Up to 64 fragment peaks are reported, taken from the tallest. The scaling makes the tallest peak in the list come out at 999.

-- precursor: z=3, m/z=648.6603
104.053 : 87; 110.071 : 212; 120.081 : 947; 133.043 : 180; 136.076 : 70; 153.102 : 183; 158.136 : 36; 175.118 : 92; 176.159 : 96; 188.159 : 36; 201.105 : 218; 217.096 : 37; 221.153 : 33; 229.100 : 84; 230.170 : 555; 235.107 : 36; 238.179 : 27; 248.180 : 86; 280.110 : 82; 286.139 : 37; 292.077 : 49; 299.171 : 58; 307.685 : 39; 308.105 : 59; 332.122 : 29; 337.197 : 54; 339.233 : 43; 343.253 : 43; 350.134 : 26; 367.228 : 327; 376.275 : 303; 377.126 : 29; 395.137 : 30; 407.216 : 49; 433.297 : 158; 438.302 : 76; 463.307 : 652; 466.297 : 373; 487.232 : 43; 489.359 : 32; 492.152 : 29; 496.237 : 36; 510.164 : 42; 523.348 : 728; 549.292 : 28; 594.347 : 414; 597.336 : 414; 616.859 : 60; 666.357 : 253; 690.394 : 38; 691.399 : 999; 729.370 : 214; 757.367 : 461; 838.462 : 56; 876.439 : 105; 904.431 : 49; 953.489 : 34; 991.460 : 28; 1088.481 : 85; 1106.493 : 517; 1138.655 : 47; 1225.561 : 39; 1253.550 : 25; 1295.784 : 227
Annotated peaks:
| m/z | ion |
|---|---|
| 376.275 | y1 +K[TMT6plex] |
| 463.307 | y2 +S |
| 594.347 | y3 +M |
| 691.399 | y4 +P |
| 838.462 | y5 +F |
| 953.489 | y6 +D |
| 367.228 | b1 +[TMT6plex]-H |
| 466.297 | b2 +V |
| 597.336 | b3 +M |
| 299.171 | b3++ |
| 757.367 | b4 +C[Carbamidomethyl] |
| 904.431 | b5 +F |
| 991.460 | b6 +S |
| 496.237 | b6++ |
| 1106.493 | b7 +D |
| 1253.550 | b8 +F |
| 337.197 | y4-H2O++ |
| 487.232 | b6-H2O++ |
| 1088.481 | b7-H2O |
| 339.233 | a1 |
| 438.302 | a2 |
| 729.370 | a4 |
| 876.439 | a5 |
| 1225.561 | a8 |
| 201.105 | int. PM-CO |
| 217.096 | int. FS-H2O |
| 229.100 | int. PM |
| 235.107 | int. FS |
| 280.110 | int. C[Carbamidomethyl]F-CO |
| 292.077 | int. MC[Carbamidomethyl] |
| 308.105 | int. C[Carbamidomethyl]F |
| 332.122 | int. FSD-H2O |
| 350.134 | int. FSD |
| 377.126 | int. C[Carbamidomethyl]FS-H2O |
| 395.137 | int. C[Carbamidomethyl]FS |
| 510.164 | int. C[Carbamidomethyl]FSD |
| 104.053 | M immonium |
| 110.071 | H immonium |
| 120.081 | F immonium |
| 133.043 | C(cam) immonium |
| 230.170 | tag ion |
Proposed sequence: [TMT6plex]-HVMC[Carbamidomethyl]FSDFPMSK[TMT6plex]
Probability: 0.99
Chemical formula: C81[13C]8H136N18[15N]2O22S3 | Theoretical neutral mass: 1942.9509 Da | From protein: Flavin-containing monooxygenase (NEMVEDRAFT_v1g185021, A7S2Z9) | Location: 63-74 | Organism: Nematostella vectensis | Precursor neutral mass: 1942.959 Da

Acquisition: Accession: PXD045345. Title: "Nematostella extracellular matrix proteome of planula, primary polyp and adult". Sampled organism(s): Nematostella vectensis. The proteins were cleaved with trypsin. The instrument in this experiment was Q Exactive.